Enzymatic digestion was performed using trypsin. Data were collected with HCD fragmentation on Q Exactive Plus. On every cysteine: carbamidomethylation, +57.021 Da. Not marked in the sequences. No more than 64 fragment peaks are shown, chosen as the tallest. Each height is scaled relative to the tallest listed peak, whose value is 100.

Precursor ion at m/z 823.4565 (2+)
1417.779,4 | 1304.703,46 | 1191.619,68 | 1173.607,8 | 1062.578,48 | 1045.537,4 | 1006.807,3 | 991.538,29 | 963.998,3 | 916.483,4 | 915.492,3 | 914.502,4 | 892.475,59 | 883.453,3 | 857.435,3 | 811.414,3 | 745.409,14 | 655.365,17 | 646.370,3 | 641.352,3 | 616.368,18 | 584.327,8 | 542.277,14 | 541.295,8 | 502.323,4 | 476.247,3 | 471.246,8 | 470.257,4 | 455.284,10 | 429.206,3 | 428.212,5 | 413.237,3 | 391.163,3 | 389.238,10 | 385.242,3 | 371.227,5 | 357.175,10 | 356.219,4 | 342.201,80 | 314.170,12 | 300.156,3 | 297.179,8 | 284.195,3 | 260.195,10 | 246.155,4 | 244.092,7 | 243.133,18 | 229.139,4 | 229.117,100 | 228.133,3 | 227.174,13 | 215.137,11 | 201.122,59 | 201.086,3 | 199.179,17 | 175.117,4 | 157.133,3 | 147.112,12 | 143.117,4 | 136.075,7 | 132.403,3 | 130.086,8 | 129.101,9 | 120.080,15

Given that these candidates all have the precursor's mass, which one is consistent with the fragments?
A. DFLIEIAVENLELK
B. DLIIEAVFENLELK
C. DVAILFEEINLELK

B
Tally of matched b and y ions: 6 for A, 17 for B and 5 for C.

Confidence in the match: 0.99
Fragment matches: 120.080 Imm-F | 129.101 y1-H2O | 130.086 y1-NH3 | 147.112 y1 | 199.179 int LI-CO | 201.086 int EA | 201.122 a2 | 215.137 int IE-CO | 227.174 int LI | 228.133 int NL | 229.117 b2 | 243.133 int IE | 244.092 int EN | 260.195 y2 | 300.156 int EAV | 314.170 int IEA | 342.201 b3 | 356.219 int IIE | 357.175 int ENL | 371.227 y3-H2O | 389.238 y3 | 413.237 int IEAV | 455.284 b4 | 470.257 int NLEL | 502.323 y4 | 584.327 b5 | 616.368 y5 | 655.365 b6 | 745.409 y6 | 892.475 y7 | 991.538 y8 | 1062.578 y9 | 1173.607 y10-H2O | 1191.619 y10 | 1304.703 y11 | 1417.779 y12